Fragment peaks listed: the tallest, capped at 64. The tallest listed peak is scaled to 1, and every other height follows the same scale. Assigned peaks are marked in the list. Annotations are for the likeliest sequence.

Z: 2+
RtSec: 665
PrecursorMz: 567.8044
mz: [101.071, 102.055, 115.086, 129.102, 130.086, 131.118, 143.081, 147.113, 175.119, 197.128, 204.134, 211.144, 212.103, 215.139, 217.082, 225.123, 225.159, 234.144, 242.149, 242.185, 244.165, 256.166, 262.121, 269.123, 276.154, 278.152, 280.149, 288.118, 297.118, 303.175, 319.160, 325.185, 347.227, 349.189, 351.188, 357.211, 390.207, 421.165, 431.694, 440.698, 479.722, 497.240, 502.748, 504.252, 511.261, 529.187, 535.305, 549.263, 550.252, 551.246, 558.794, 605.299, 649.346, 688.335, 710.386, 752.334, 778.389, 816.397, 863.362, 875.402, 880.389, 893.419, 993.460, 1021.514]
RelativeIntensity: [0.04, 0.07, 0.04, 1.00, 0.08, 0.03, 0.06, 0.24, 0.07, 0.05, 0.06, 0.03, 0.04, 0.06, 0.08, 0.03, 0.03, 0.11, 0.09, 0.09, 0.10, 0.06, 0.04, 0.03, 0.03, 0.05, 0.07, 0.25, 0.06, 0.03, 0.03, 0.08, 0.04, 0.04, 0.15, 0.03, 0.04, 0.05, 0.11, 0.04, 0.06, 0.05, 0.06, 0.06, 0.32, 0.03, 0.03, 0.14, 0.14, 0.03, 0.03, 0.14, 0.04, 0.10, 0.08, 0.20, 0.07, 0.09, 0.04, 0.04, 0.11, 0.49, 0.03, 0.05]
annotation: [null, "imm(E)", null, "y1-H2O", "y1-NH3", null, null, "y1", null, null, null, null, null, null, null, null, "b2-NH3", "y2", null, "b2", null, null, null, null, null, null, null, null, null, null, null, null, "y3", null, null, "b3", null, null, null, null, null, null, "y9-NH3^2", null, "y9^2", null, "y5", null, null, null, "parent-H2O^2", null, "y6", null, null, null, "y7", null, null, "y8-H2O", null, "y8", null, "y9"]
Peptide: LKDENSTLSK
Match confidence: very strong
Next best: none in contention
Elemental formula: C47H83N13O19
Theoretical neutral mass: 1133.5928 Da
Cleavages seen: 8 of 9
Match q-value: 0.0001
Observed mass: 1133.594 Da
Probable second peptide in the scan: AALQM[+15.9949]TNSQR (2+, m/z 568.28): 143.081 is b2, 175.119 is y1, 256.166 is b3, 303.175 is y2, 390.207 is y3, 504.252 is y4, 605.299 is y5, 752.334 is y6, 880.389 is y7

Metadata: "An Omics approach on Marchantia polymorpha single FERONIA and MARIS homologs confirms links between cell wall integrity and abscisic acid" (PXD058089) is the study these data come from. Taxonomy: Marchantia polymorpha. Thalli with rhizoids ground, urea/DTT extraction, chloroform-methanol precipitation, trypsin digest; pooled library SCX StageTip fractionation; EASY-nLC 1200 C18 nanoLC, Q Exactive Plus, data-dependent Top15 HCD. Sample details: run type: fraction series; material: thallus with rhizoids; pooled conditions: Tak-1, Tak-2, Mpfer-1, Mpmri-1; extract: strong cation exchange fractionation; fraction: SCX fraction 5. The protease used was trypsin. Spectra were acquired by HCD fragmentation; the instrument was Q Exactive Plus.